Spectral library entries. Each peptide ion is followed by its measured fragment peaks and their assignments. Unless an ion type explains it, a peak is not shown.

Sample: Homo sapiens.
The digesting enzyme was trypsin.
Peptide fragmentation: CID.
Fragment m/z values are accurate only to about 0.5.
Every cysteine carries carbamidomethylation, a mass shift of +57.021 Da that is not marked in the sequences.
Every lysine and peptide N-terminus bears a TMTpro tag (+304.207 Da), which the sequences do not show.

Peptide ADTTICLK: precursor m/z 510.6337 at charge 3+
(451.45,999) (y1)|(540.45,735) (b7++)
(362.89,723) (y3++)|(483.95,648) (b6++)
(564.53,440) (y2)|(806.63,411) (b5)
(724.62,407) (y3)|(403.90,398) (b5++)
(394.92,352) (b5-H2O++)|(693.51,188) (b4)
(675.53,105) (b4-H2O)|(452.41,93) (y1 iso1)
(282.82,88) (y2++)|(966.72,82) (b6)
(807.62,70) (b5 iso1)|(565.52,65) (y2 iso1)
(725.61,59) (y3 iso1)|(347.29,32) (b4++)
(967.68,31) (b6 iso1)
ID confidence: high

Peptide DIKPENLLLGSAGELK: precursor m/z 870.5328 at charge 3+
(823.11,999) (y13++ or b9++)|(766.69,873) (b8++)
(1023.84,638) (b14++)|(965.70,530) (b3 or y7)
(451.40,433) (y1)|(750.61,433) (y4)
(1080.30,429) (b15++)|(851.71,336) (b10++)
(564.47,291) (y2)|(710.03,288) (y11++ or b7++)
(895.07,228) (b11++)|(1095.87,211) (y15++)
(930.61,209) (b12++)|(1078.75,201) (y8)
(886.17,179) (b11-H2O++)|(821.64,154) (y5)
(693.47,134) (y3)|(908.57,132) (y6)
(1191.90,129) (y9 or b5)|(751.58,107) (y4 iso1)
(420.26,105) (b1)|(1039.22,71) (y14++)
ID confidence: very high